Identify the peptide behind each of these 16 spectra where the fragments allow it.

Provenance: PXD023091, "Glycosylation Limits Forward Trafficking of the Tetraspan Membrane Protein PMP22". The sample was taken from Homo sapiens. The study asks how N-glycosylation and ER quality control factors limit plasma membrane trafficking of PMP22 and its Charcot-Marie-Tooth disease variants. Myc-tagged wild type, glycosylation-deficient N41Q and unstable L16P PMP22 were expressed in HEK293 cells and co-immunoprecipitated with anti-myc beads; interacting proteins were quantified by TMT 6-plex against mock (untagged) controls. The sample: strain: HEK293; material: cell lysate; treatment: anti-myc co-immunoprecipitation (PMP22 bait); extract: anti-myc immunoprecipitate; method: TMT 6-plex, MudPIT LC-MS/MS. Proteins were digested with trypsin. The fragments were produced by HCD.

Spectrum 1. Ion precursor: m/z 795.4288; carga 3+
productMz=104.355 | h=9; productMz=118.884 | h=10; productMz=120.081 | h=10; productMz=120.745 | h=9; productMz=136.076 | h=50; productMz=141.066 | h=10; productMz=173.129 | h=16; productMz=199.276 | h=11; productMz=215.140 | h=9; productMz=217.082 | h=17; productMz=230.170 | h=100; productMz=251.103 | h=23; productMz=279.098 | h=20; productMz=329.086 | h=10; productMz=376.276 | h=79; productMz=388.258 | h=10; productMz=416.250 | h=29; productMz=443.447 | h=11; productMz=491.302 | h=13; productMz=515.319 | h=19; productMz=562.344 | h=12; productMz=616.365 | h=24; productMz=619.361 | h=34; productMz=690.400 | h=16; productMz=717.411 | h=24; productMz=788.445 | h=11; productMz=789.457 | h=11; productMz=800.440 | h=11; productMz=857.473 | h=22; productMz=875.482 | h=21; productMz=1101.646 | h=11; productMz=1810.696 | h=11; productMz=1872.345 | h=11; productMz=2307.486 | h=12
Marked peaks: 376.276: y1 | 491.302: y2 | 562.344: y3 | 619.361: y4 | 690.400: y5 | 789.457: y6 | 416.250: b1 | 515.319: b2 | 616.365: b3 | 717.411: b4 | 788.445: b5 | 875.482: b6 | 1101.646: b8 | 857.473: b6-H2O | 388.258: a1 | 217.082: internal DT | 251.103: internal DY-CO | 279.098: internal DY | 136.076: imm Y | 230.170: whole tag
Possible peptides:
#1 [+229.1629]-WVTTASLLDYDTVAGADK[+229.1629]	99%
PTMs: a TMT 6/10/11-plex tag on the N-terminus and a TMT 6/10/11-plex tag on K18
Elemental formula: C102[13C]8H172N22[15N]2O34
Error: -1.3 ppm
Protein's organism: Homo sapiens
Measured neutral mass: 2383.265 Da

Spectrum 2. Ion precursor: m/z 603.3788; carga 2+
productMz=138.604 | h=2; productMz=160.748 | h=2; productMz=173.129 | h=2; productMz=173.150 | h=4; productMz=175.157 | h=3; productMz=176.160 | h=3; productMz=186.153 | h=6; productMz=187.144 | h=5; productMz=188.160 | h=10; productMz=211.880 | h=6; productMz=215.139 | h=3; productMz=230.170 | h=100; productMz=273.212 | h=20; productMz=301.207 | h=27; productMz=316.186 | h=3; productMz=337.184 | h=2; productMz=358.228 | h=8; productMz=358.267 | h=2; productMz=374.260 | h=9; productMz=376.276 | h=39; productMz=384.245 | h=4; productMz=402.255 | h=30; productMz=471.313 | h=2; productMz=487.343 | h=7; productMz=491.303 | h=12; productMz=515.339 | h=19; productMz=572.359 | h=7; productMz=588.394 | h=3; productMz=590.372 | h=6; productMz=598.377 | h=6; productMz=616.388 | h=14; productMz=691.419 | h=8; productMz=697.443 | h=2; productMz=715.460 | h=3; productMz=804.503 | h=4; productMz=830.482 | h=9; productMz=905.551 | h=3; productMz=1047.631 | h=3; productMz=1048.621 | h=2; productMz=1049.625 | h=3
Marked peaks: 376.276: y1 | 491.303: y2 | 590.372: y3 | 691.419: y4 | 804.503: y5 | 905.551: y6 | 301.207: b1 | 402.255: b2 | 515.339: b3 | 616.388: b4 | 715.460: b5 | 830.482: b6 | 358.267: y1-H2O | 572.359: y3-H2O | 384.245: b2-H2O | 598.377: b4-H2O | 697.443: b5-H2O | 273.212: a1 | 374.260: a2 | 487.343: a3 | 588.394: a4 | 187.144: internal TL-CO | 215.139: internal TL | 316.186: internal TLT | 230.170: whole tag
Possible peptides:
#1 [+229.1629]-ATLTVDK[+229.1629]	99%
PTMs: a TMT 6/10/11-plex tag on the N-terminus and a TMT 6/10/11-plex tag on K7
Elemental formula: C48[13C]8H98N10[15N]2O16
Error: -0.2 ppm
Measured neutral mass: 1204.743 Da

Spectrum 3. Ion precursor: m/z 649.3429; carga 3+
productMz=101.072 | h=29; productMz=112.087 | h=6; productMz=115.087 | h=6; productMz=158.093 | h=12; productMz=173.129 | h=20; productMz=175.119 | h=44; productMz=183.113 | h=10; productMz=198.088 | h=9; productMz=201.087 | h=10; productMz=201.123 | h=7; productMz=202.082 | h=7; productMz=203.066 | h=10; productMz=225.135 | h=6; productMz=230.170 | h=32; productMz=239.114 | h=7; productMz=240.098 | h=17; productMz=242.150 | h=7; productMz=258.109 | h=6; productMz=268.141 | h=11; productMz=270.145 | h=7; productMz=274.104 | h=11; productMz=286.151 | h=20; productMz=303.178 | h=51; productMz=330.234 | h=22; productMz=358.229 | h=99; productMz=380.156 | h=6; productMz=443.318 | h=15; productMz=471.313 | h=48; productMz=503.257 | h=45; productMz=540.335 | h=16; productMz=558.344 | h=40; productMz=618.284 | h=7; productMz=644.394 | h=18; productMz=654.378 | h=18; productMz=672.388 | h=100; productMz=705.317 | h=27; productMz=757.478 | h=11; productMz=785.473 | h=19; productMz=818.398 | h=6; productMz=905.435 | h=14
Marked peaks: 175.119: y1 | 303.178: y2 | 503.257: y4 | 618.284: y5 | 705.317: y6 | 818.398: y7 | 905.435: y8 | 358.229: b1 | 471.313: b2 | 558.344: b3 | 672.388: b4 | 785.473: b5 | 158.093: y1-NH3 | 286.151: y2-NH3 | 540.335: b3-H2O | 654.378: b4-H2O | 330.234: a1 | 443.318: a2 | 644.394: a4 | 757.478: a5 | 173.129: internal IS-CO | 183.113: internal IS-H2O | 201.087: internal AE | 201.123: internal IS | 202.082: internal SN | 203.066: internal SD | 240.098: internal EQ-H2O | 242.150: internal LQ | 258.109: internal EQ | 274.104: internal SDA | 101.072: imm Q | 112.087: imm R-NH3 | 230.170: whole tag
Possible peptides:
#1 [+229.1629]-QISNLQQSISDAEQR	99%
PTMs: a TMT 6/10/11-plex tag on the N-terminus
Elemental formula: C77[13C]4H137N24[15N]O30
Error: +0.1 ppm
Protein's organism: Homo sapiens
Measured neutral mass: 1945.007 Da

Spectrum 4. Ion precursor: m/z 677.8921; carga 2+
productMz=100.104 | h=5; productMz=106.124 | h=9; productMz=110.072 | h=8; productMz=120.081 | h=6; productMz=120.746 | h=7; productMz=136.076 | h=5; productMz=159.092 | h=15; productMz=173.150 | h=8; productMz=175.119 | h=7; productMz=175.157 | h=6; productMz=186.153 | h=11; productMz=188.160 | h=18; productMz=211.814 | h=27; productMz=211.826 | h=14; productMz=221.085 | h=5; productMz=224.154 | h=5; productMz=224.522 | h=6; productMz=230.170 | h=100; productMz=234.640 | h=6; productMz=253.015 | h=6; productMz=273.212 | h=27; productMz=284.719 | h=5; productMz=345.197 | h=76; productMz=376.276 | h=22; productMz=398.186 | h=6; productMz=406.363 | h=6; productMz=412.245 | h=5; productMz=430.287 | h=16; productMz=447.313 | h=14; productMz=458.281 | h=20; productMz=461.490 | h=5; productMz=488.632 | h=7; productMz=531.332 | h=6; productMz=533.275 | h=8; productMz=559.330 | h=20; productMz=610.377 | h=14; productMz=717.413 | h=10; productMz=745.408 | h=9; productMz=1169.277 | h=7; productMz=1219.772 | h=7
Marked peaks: 376.276: y1 | 447.313: y2 | 610.377: y3 | 345.197: b1 | 458.281: b2 | 559.330: b3 | 745.408: b4 | 430.287: a2 | 531.332: a3 | 717.413: a4 | 136.076: imm Y | 159.092: imm W | 230.170: whole tag
Possible peptides:
#1 [+229.1629]-DLTWYAK[+229.1629]	99%
PTMs: a TMT 6/10/11-plex tag on the N-terminus and a TMT 6/10/11-plex tag on K7
Elemental formula: C59[13C]8H101N11[15N]2O16
Error: -0.1 ppm
Protein's organism: Homo sapiens
Measured neutral mass: 1353.770 Da

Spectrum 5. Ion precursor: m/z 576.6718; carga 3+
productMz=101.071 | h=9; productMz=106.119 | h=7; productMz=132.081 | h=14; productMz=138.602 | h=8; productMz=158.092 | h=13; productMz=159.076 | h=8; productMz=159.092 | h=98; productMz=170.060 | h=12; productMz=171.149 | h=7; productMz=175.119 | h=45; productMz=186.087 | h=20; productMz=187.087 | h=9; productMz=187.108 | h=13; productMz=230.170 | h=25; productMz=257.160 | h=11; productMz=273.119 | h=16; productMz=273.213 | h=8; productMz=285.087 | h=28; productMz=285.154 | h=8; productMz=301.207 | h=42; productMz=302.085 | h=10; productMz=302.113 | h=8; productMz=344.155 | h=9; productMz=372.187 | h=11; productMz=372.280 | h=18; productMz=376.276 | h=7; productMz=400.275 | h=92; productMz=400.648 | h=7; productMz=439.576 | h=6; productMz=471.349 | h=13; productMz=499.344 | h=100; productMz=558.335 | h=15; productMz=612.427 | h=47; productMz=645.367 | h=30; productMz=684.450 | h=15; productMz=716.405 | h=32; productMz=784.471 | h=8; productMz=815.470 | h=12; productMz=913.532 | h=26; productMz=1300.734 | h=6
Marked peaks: 175.119: y1 | 558.335: y5 | 645.367: y6 | 716.405: y7 | 815.470: y8 | 301.207: b1 | 400.275: b2 | 499.344: b3 | 612.427: b4 | 913.532: b6 | 158.092: y1-NH3 | 257.160: y2-NH3 | 273.213: a1 | 372.280: a2 | 471.349: a3 | 159.076: internal AS | 186.087: internal GQ | 273.119: internal SGQ | 285.154: internal GQV | 302.113: internal WD | 344.155: internal ASGQ | 372.187: internal SGQV | 101.071: imm Q | 159.092: imm W | 230.170: whole tag
Possible peptides:
#1 [+229.1629]-AVVLWDVASGQVVR	99%
PTMs: a TMT 6/10/11-plex tag on the N-terminus
Elemental formula: C76[13C]4H131N20[15N]O21
Error: +0.2 ppm
Protein's organism: Homo sapiens
Measured neutral mass: 1726.994 Da

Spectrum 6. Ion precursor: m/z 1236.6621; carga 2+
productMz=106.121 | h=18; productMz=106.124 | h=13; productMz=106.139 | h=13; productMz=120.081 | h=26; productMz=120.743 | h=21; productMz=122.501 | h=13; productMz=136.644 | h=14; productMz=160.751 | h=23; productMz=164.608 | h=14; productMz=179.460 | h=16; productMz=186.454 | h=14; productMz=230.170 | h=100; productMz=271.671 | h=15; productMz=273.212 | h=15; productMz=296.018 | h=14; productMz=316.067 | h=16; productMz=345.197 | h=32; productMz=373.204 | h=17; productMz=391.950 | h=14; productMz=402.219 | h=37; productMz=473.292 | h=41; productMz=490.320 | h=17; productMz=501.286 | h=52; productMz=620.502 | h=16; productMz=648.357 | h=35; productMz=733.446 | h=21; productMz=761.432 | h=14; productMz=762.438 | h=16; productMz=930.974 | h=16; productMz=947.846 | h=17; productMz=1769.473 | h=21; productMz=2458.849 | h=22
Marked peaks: 490.320: y2 | 345.197: b1 | 402.219: b2 | 501.286: b3 | 648.357: b4 | 761.432: b5 | 473.292: a3 | 733.446: a5 | 120.081: imm F | 230.170: whole tag
Possible peptides:
#1 [+229.1629]-DGVFLYFEDNAGVIVNNK[+229.1629]	90%
PTMs: a TMT 6/10/11-plex tag on the N-terminus and a TMT 6/10/11-plex tag on K18
Elemental formula: C108[13C]8H176N24[15N]2O33
Error: -0.2 ppm
Protein's organism: Homo sapiens
Measured neutral mass: 2471.310 Da

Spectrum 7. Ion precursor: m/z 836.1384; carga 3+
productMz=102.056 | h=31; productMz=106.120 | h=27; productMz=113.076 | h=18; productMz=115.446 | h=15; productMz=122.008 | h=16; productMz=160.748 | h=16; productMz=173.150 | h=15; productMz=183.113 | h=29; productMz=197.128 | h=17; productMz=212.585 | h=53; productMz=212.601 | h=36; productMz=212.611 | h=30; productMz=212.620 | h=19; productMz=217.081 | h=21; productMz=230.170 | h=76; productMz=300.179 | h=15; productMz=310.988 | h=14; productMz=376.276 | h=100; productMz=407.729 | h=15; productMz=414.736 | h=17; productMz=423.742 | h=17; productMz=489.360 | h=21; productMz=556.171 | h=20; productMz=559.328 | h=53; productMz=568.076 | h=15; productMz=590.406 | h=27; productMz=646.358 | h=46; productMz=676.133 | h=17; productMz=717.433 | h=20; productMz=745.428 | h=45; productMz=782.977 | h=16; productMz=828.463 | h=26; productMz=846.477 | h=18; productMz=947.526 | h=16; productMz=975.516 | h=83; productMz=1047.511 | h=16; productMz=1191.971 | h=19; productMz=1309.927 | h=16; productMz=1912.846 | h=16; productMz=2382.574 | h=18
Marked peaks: 376.276: y1 | 489.360: y2 | 590.406: y3 | 559.328: b3 | 646.358: b4 | 745.428: b5 | 846.477: b6 | 975.516: b7 | 828.463: b6-H2O | 717.433: a5 | 947.526: a7 | 102.056: imm E | 230.170: whole tag
Possible peptides:
#1 [+229.1629]-TLDSVTELASEVSQLNTIK[+229.1629]	90%
PTMs: a TMT 6/10/11-plex tag on the N-terminus and a TMT 6/10/11-plex tag on K19
Elemental formula: C103[13C]8H190N24[15N]2O38
Error: -0.4 ppm
Protein's organism: Homo sapiens
Measured neutral mass: 2505.393 Da

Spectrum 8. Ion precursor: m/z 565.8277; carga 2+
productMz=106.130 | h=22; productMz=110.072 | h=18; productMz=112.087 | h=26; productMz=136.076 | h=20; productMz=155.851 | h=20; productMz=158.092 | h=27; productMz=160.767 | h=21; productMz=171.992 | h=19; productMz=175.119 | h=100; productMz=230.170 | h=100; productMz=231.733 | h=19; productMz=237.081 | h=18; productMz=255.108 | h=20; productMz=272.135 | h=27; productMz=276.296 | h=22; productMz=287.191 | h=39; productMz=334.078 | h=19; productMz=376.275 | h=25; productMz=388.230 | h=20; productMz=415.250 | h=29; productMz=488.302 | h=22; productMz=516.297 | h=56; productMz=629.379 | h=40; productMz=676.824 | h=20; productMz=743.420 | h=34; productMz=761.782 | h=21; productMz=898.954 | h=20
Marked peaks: 175.119: y1 | 388.230: y3 | 287.191: b1 | 415.250: b2 | 516.297: b3 | 629.379: b4 | 743.420: b5 | 158.092: y1-NH3 | 272.135: y2-NH3 | 488.302: a3 | 112.087: imm R-NH3 | 230.170: whole tag
Possible peptides:
#1 [+229.1629]-GQTLNVNR	99%
PTMs: a TMT 6/10/11-plex tag on the N-terminus
Elemental formula: C44[13C]4H84N15[15N]O15
Error: +0.2 ppm
Protein's organism: Homo sapiens
Measured neutral mass: 1129.641 Da

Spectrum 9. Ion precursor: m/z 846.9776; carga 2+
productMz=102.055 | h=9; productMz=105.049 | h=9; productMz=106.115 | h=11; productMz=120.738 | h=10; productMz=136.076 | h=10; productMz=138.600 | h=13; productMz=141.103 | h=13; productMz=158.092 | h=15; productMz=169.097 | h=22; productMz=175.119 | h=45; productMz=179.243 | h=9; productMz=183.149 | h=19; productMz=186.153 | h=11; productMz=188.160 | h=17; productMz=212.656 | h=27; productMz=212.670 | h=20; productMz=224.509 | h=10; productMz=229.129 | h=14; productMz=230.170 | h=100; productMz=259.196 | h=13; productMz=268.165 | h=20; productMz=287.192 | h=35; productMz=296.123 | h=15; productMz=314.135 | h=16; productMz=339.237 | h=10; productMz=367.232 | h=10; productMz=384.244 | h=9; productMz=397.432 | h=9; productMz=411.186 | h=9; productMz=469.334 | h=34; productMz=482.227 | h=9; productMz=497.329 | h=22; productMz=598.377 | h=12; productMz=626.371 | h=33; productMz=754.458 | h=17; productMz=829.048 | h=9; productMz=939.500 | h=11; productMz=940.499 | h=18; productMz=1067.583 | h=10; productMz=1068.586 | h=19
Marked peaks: 175.119: y1 | 754.458: y8 | 1067.583: y11 | 287.192: b1 | 384.244: b2 | 497.329: b3 | 626.371: b4 | 939.500: b7 | 158.092: y1-NH3 | 229.129: y2-NH3 | 259.196: a1 | 469.334: a3 | 598.377: a4 | 268.165: internal PAV | 296.123: internal EPS-H2O | 314.135: internal EPS | 367.232: internal PAVV | 411.186: internal PSEP | 482.227: internal PSEPA | 102.055: imm E | 230.170: whole tag
Possible peptides:
#1 [+229.1629]-GPLEPSEPAVVAAAR	90%
PTMs: a TMT 6/10/11-plex tag on the N-terminus
Elemental formula: C72[13C]4H126N19[15N]O23
Error: -0.2 ppm
Protein's organism: Homo sapiens
Measured neutral mass: 1691.941 Da

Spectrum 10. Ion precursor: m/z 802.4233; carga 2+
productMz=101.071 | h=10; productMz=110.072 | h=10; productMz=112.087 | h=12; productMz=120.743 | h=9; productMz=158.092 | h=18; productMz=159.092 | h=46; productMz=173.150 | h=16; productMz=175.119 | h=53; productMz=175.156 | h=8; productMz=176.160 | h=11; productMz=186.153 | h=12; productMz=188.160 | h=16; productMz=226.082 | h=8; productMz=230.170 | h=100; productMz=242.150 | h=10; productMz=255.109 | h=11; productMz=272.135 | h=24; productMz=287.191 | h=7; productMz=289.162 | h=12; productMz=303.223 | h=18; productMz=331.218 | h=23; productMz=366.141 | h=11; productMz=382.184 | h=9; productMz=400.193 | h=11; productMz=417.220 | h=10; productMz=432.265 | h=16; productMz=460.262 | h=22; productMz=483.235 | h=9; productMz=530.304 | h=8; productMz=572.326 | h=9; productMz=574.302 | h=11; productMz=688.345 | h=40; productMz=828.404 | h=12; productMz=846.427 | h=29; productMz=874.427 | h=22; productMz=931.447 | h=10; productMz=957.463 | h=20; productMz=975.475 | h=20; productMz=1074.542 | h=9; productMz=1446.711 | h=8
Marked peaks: 175.119: y1 | 289.162: y2 | 530.304: y4 | 331.218: b1 | 975.475: b6 | 1074.542: b7 | 158.092: y1-NH3 | 272.135: y2-NH3 | 957.463: b6-H2O | 303.223: a1 | 101.071: imm Q | 110.072: imm H | 112.087: imm R-NH3 | 230.170: whole tag
Possible peptides:
#1 [+229.1629]-TQYEHSVQINR	95%
PTMs: a TMT 6/10/11-plex tag on the N-terminus
Elemental formula: C66[13C]4H111N20[15N]O22
Error: +0.2 ppm
Protein's organism: Homo sapiens
Measured neutral mass: 1602.832 Da

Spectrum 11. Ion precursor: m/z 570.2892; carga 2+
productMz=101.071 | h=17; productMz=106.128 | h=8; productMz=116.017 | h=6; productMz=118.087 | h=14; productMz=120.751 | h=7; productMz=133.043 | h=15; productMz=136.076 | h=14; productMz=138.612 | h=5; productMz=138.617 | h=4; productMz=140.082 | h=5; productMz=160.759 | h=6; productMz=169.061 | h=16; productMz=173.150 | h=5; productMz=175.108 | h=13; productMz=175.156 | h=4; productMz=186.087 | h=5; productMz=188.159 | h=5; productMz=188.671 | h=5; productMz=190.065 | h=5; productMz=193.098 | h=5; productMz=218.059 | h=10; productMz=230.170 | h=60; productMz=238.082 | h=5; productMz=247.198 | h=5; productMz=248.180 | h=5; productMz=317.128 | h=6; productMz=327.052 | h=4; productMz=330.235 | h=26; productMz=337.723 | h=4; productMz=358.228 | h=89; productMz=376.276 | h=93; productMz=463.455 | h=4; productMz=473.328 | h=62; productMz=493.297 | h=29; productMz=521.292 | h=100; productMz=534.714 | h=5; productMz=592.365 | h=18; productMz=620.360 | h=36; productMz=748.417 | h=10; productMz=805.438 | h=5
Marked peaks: 118.087: y1 | 175.108: y2 | 358.228: b1 | 521.292: b2 | 620.360: b3 | 748.417: b4 | 805.438: b5 | 317.128: y3-H2O | 330.235: a1 | 493.297: a2 | 592.365: a3 | 186.087: internal QG | 190.065: internal GC[+57.0215]-CO | 218.059: internal GC[+57.0215] | 101.071: imm Q | 133.043: imm C(cam) | 136.076: imm Y | 230.170: whole tag
Possible peptides:
#1 [+229.1629]-QYVQGC[+57.0215]GV	99%
PTMs: a TMT 6/10/11-plex tag on the N-terminus and carbamidomethylation on C6
Elemental formula: C46[13C]4H79N12[15N]O15S
Error: -0.5 ppm
Protein's organism: Homo sapiens
Measured neutral mass: 1138.564 Da

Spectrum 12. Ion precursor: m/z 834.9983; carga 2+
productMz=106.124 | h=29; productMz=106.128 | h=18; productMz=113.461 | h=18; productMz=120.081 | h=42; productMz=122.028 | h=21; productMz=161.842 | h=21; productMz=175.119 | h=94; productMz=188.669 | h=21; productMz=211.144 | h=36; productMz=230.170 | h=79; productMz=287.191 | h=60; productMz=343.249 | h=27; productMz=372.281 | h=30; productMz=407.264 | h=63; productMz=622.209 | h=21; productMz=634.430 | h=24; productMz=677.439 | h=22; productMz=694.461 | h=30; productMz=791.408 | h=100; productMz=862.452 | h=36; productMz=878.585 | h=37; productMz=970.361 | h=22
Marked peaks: 175.119: y1 | 694.461: y6 | 878.585: y8 | 287.191: b1 | 791.408: b5 | 862.452: b6 | 677.439: y6-NH3 | 372.281: a2 | 211.144: internal LP | 407.264: internal PPIV | 120.081: imm F | 230.170: whole tag
Possible peptides:
#1 [+229.1629]-GLFEDALPPIVLR	90%
PTMs: a TMT 6/10/11-plex tag on the N-terminus
Elemental formula: C76[13C]4H130N17[15N]O20
Error: +0.4 ppm
Protein's organism: Homo sapiens
Measured neutral mass: 1667.982 Da

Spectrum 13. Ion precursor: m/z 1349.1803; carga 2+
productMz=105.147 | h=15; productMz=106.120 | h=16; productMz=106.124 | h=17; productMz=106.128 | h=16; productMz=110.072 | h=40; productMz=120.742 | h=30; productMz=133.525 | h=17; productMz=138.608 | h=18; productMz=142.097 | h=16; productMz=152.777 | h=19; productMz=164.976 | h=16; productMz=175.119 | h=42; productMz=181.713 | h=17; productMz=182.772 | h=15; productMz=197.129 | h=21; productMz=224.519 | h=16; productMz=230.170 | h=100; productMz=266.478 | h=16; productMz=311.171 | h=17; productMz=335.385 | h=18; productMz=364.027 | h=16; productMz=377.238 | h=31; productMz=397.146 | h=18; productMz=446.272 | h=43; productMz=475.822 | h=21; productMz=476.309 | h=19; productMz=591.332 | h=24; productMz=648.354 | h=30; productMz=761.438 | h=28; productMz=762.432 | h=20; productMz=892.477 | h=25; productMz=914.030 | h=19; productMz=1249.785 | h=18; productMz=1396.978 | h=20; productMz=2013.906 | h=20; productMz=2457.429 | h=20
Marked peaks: 175.119: y1 | 446.272: y4 | 377.238: b1 | 476.309: b2 | 591.332: b3 | 648.354: b4 | 761.438: b5 | 892.477: b6 | 311.171: internal PVN | 397.146: internal HSGD | 110.072: imm H | 230.170: whole tag
Possible peptides:
#1 [+229.1629]-FVDGLMIHSGDPVNYYVDTAVR	90%
PTMs: a TMT 6/10/11-plex tag on the N-terminus
Elemental formula: C119[13C]4H186N29[15N]O36S
Error: -0.4 ppm
Protein's organism: Homo sapiens
Measured neutral mass: 2696.346 Da

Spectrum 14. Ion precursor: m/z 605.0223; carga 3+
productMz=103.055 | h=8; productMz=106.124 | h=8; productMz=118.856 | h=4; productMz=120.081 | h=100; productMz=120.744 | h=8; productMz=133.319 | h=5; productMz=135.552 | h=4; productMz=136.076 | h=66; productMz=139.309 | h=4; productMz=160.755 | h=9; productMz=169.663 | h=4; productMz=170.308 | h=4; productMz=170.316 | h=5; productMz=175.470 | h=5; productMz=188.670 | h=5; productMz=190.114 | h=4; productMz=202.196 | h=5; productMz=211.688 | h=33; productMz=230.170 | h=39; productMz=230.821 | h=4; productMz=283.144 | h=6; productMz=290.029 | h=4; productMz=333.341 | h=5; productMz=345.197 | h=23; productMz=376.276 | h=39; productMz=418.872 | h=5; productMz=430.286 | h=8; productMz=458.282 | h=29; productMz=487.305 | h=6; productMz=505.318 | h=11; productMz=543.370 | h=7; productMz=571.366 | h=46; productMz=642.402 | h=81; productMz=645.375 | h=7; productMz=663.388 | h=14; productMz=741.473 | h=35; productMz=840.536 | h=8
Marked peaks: 376.276: y1 | 505.318: y2 | 663.388: y4 | 345.197: b1 | 458.282: b2 | 571.366: b3 | 642.402: b4 | 741.473: b5 | 840.536: b6 | 487.305: y2-H2O | 645.375: y4-H2O | 430.286: a2 | 543.370: a3 | 120.081: imm F | 136.076: imm Y | 230.170: whole tag
Possible peptides:
#1 [+229.1629]-DLLAVVFYGTEK[+229.1629]	99%
PTMs: a TMT 6/10/11-plex tag on the N-terminus and a TMT 6/10/11-plex tag on K12
Elemental formula: C80[13C]8H139N15[15N]2O23
Error: +0.7 ppm
Protein's organism: Homo sapiens
Measured neutral mass: 1812.045 Da

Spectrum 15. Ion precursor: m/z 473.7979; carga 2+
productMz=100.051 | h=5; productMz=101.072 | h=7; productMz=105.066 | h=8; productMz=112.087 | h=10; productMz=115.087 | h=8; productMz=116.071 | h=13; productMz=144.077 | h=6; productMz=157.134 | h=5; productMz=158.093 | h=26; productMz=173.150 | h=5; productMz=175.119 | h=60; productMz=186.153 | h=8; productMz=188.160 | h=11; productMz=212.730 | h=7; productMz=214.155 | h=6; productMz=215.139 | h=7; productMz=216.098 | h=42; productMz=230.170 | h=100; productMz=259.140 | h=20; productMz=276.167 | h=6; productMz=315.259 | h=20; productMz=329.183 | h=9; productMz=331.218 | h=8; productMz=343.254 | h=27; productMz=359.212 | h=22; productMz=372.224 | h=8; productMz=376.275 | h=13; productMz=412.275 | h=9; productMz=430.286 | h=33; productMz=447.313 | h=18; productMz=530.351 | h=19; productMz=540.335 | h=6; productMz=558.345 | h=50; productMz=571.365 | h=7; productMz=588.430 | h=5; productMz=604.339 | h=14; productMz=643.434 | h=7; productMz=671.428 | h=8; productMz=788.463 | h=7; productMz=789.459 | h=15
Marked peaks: 175.119: y1 | 604.339: y6 | 343.254: b1 | 430.286: b2 | 558.345: b4 | 158.093: y1-NH3 | 372.224: y3-NH3 | 412.275: b2-H2O | 540.335: b4-H2O | 315.259: a1 | 530.351: a4 | 216.098: internal SGA | 112.087: imm R-NH3 | 230.170: whole tag
Possible peptides:
#1 [+229.1629]-LSGATIR	55%
#2 [+229.1629]-LSGAITR	30%
#3 something else	15%
Measured neutral mass: 945.581 Da

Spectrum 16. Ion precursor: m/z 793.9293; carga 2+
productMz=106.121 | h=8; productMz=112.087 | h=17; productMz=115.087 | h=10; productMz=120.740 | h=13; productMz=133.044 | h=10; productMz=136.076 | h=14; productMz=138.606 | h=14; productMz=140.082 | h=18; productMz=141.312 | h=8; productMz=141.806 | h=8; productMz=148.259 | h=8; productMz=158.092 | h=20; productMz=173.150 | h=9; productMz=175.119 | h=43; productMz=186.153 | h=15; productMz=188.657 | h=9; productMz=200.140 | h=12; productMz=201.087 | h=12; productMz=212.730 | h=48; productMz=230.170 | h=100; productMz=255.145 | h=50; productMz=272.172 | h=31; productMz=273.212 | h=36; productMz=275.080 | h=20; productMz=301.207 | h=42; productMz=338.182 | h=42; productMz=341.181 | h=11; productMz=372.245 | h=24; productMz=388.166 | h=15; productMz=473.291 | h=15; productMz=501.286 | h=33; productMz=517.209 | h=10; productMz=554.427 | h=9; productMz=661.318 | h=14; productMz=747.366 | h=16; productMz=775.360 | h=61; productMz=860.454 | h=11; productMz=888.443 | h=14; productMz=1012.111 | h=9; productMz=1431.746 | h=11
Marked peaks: 175.119: y1 | 272.172: y2 | 301.207: b1 | 372.245: b2 | 501.286: b3 | 661.318: b4 | 775.360: b5 | 888.443: b6 | 158.092: y1-NH3 | 255.145: y2-NH3 | 273.212: a1 | 473.291: a3 | 747.366: a5 | 860.454: a6 | 201.087: internal AE | 275.080: internal C[+57.0215]N | 388.166: internal C[+57.0215]NI | 517.209: internal EC[+57.0215]NI | 112.087: imm R-NH3 | 133.044: imm C(cam) | 230.170: whole tag
Possible peptides:
#1 [+229.1629]-AAEC[+57.0215]NIVVTQPR	99%
PTMs: a TMT 6/10/11-plex tag on the N-terminus and carbamidomethylation on C4
Elemental formula: C64[13C]4H116N19[15N]O21S
Error: -0.5 ppm
Protein's organism: Homo sapiens
Measured neutral mass: 1585.844 Da